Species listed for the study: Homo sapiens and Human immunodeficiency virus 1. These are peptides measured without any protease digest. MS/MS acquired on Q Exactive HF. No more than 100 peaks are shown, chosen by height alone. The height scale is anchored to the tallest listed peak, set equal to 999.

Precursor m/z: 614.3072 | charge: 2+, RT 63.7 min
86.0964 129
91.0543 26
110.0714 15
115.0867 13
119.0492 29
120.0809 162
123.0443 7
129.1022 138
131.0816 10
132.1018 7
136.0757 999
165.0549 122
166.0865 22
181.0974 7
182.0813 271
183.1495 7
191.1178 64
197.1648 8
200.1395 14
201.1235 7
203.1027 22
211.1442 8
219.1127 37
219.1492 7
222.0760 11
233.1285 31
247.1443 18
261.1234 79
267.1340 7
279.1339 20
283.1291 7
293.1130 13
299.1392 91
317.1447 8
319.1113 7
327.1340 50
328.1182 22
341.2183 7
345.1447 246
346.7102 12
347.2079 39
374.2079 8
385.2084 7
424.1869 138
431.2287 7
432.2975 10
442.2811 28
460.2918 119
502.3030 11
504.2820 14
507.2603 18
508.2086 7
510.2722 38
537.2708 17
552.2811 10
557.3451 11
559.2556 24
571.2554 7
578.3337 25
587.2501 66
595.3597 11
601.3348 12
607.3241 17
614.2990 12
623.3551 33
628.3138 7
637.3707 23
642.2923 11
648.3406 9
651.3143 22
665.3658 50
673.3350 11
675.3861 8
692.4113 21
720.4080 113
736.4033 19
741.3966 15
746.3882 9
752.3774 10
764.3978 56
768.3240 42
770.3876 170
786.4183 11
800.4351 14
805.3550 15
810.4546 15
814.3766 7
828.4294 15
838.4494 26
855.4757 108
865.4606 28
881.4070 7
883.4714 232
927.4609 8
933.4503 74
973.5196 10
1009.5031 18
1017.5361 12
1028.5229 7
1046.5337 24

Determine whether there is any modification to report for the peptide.
No reportable modification.

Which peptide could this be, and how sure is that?
FAKIPYYYY
Confidence: 0.99
Alternative assignments: -

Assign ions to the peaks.
imm L/I (86.0964) | imm F (120.0809) | imm Y (136.0757) | y1 (182.0813) | int(IP-28) (183.1495) | a2 (191.1178) | int(AK) (200.1395) | int(IP) (211.1442) | b2 (219.1127) | int(PY-28) (233.1285) | int(PY) (261.1234) | y2-18 (327.1340) | y2 (345.1447) | b3 (347.2079) | int(IPY) (374.2079) | int(PYY) (424.1869) | a4 (432.2975) | b4-18 (442.2811) | b4 (460.2918) | int(KIPY) (502.3030) | y3 (508.2086) | int(IPYY) (537.2708) | b5 (557.3451) | int(PYYY) (587.2501) | a6 (692.4113) | b6 (720.4080) | y5 (768.3240) | a7 (855.4757) | b7-18 (865.4606) | y6 (881.4070) | b7 (883.4714) | y7 (1009.5031) | b8-18 (1028.5229) | b8 (1046.5337)

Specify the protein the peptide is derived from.
Nuclear body protein SP140 (SP140, Q13342, Homo sapiens), residues 779 to 787; number of other genes with the same peptide: 1.

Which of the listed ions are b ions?
b2, b3, b4, b5, b6, b7 and b8.